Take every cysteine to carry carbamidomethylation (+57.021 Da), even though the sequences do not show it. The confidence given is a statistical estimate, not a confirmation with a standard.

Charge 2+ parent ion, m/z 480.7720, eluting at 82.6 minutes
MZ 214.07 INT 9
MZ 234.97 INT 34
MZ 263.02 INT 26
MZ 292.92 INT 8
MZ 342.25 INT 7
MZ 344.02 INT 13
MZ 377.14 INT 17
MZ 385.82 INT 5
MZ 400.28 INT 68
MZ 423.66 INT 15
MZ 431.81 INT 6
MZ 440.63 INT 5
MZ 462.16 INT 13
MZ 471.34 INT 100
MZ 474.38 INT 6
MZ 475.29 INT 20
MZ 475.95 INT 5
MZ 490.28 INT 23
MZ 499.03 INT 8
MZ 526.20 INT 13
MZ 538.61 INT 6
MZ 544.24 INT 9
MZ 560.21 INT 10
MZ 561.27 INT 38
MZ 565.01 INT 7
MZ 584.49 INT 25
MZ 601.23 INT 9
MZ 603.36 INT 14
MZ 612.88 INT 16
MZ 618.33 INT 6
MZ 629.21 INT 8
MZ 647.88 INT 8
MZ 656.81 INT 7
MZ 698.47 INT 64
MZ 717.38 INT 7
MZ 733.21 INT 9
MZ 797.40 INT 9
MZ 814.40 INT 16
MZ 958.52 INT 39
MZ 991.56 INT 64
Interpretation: DFNLAGPVK (near certain, 99%)
Formula: C44H69N11O13
Calculated monoisotopic mass: 959.5076 Da
Precursor mass error: +22.7 ppm
Bonds covered: 6 of 8
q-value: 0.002
Protein match: sulfate adenylyltransferase (sat, A0A975BU56)
Protein's organism: Desulfonema magnum
Observed mass: 959.529 Da
Order taken from the database: D1-F2, P7-V8
Annotation: 234.97 = a2; 263.02 = b2; 292.92 = y6 2+; 377.14 = b3; 400.28 = y4; 471.34 = y5; 490.28 = b4; 544.24 = b5-NH3; 561.27 = b5; 584.49 = y6; 601.23 = b6-NH3; 618.33 = b6; 698.47 = y7; 797.40 = b8-NH3; 814.40 = b8

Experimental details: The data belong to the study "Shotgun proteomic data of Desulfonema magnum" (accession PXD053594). Organism(s): Desulfonema magnum str. Montpellier. Cell pellets lysed in urea/thiourea buffer, reduced, alkylated, in-solution trypsin digest (1 µg); nanoLC trap-column with 25 cm C18 column, 240 min gradient; captive spray ESI, amaZon speed ETD ion trap, positive mode, top-20 MS/MS. Sample details: material: cells; medium: succinate; extract: whole-cell lysate, in-solution tryptic digest (shotgun). Enzymatic digestion was performed using trypsin. Spectra were acquired on Bruker Daltonics amaZon series. Low-resolution MS/MS; allow 0.5 m/z on fragment masses.